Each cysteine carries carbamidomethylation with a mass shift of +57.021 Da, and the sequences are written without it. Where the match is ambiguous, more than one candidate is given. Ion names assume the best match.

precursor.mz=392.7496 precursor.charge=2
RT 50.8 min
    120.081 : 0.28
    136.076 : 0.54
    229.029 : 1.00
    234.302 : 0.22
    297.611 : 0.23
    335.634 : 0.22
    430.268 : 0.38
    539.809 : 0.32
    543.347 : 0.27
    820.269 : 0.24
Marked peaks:
430.27  y4
543.35  y5
Candidate: LQIPSVK
Assignment confidence: highly likely
Modifications: none
Backbone bonds with an ion: 2 of 6
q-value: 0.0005
Source protein: UPF0606 protein KIAA1549 (KIAA1549, Q9HCM3)
Protein positions: 1345-1351
Taxon: Homo sapiens

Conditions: Taxon: Homo sapiens. Recorded for this sample: material: frontal cortex; clinical group: Alzheimer's disease. Peptides were generated by digestion with trypsin. Spectra from Orbitrap Eclipse, fragmentation method HCD.